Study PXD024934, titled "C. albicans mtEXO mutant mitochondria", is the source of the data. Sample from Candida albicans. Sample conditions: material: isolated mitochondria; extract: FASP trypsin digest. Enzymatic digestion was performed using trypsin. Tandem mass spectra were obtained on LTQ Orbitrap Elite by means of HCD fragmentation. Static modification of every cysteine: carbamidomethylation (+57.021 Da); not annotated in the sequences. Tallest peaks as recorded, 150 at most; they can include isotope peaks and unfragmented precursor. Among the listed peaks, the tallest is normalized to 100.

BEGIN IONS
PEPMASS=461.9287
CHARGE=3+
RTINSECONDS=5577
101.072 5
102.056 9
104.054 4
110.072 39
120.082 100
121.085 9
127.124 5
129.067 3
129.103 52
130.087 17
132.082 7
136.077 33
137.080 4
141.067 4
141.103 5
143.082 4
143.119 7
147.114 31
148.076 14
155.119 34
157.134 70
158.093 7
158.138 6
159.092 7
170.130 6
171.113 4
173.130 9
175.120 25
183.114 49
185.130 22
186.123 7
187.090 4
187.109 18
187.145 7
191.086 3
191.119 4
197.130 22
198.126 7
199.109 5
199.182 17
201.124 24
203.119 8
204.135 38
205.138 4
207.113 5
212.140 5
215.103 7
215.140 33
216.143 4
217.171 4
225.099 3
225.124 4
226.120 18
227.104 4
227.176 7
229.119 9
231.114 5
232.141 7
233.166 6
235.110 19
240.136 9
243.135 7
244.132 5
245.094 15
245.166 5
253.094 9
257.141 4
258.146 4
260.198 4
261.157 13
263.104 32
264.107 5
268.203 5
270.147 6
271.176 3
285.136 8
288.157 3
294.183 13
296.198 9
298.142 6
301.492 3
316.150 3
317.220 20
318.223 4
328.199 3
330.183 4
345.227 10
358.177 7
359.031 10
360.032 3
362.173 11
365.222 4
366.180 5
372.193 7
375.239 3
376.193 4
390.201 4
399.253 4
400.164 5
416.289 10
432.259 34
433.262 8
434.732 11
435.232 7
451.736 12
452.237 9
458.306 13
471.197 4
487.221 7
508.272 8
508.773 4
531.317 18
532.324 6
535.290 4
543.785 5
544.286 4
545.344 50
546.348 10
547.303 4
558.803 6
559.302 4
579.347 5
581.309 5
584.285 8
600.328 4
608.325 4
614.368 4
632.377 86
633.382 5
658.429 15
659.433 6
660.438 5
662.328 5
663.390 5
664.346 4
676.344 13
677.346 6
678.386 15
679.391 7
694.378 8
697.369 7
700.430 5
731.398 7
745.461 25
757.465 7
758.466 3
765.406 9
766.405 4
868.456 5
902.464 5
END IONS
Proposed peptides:
  AIIAFHDLIENK - 99%
Chemical formula: C64H102N16O18
Mass error: +6.1 ppm
Bond coverage: 8 of 11
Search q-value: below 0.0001
Protein's organism: Candida albicans
Ion assignments: 147.114 y1 +K | 261.157 y2 +N | 390.201 y3 +E | 731.398 y6 +DLI | 868.456 y7 +H | 434.732 y7++ | 508.272 y8++ +F | 543.785 y9++ +A | 600.328 y10++ +I | 185.130 b2 +AI | 129.103 y1-H2O | 130.087 y1-NH3 | 244.132 y2-NH3 | 372.193 y3-H2O | 187.090 y3-NH3++ | 157.134 a2 | 366.180 HDL internal | 400.164 FHD internal | 102.056 imm E | 110.072 imm H | 120.082 imm F | 121.085 imm F M+1 | 158.138 a2 M+1 | 435.232 y7++ M+1 | 508.773 y8++ M+1 | 544.286 y9++ M+1
Probable second peptide in the scan: ELFDVIGK/2 at m/z 460.76, with 204.135 y2 | 243.135 b2 | 317.220 y3 | 416.289 y4 | 531.317 y5 | 678.386 y6